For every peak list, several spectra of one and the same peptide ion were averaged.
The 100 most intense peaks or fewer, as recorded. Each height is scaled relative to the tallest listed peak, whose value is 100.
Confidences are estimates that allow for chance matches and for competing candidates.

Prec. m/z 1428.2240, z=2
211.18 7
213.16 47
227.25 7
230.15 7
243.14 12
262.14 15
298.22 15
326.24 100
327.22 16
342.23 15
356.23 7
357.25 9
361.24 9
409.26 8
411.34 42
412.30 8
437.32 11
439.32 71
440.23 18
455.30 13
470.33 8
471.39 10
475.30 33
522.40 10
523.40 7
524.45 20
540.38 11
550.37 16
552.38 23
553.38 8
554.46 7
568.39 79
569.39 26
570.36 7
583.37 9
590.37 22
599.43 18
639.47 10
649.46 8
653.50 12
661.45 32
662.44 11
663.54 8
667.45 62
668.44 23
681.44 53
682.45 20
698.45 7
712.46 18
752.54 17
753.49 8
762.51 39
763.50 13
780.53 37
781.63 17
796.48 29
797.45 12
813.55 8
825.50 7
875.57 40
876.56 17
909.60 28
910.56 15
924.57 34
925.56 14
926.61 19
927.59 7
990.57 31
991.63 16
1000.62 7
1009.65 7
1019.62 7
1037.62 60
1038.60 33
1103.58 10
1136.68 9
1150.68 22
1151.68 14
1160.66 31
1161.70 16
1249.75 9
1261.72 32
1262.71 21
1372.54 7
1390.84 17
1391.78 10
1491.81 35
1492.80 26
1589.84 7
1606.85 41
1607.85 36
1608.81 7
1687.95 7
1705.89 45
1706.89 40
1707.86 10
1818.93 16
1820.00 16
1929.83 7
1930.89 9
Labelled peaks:
y2 +DK	262.14
y3 +V	361.24
y4 +N	475.30
y5 +D	590.37
y6 +A	661.45
y8 +LT	875.57
y9 +D	990.57
y10 +L	1103.58
y11 +G	1160.66
y12 +T	1261.72
y13 +E	1390.84
y14 +T	1491.81
y15 +D	1606.85
y16 +V	1705.89
y17 +I	1818.93
b2 +IP	211.18
b3 +D	326.24
b4 +I	439.32
b5 +L	552.38
b6 +E	681.44
b7 +V	780.53
b8 +E	909.60
b9 +Q	1037.62
b10 +I	1150.68
b11 +V	1249.75
y15-NH3	1589.84
y16-H2O	1687.95
b9-H2O	1019.62
a3	298.22
a4	411.34
a5	524.45
a6	653.50
a7	752.54
a9	1009.65
y7 or b7-H2O	762.51
b4 M+1	440.23
b5 M+1	553.38
y6 M+1	662.44
b6 M+1	682.45
b7 M+1	781.63
y8 M+1	876.56
b8 M+1	910.56
y9 M+1	991.63
b9 M+1	1038.60
b10 M+1	1151.68
y11 M+1	1161.70
y12 M+1	1262.71
y13 M+1	1391.78
y14 M+1	1492.80
y15 M+1	1607.85
y16 M+1	1706.89
y17 M+1	1820.00
Candidate peptides: {"IPDILEVEQIVDTETGLDLTADNVDK": "99%"}
Elemental formula: C123H203N29O48 | Theoretical neutral mass: 2854.4335 Da | Explained intensity: 65% | Residues the ladder does not order: I1-P2, L19-T20, D25-K26

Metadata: Sample species: Zea mays. Fragmentation mode: HCD. Fragment tolerance: 0.5 m/z.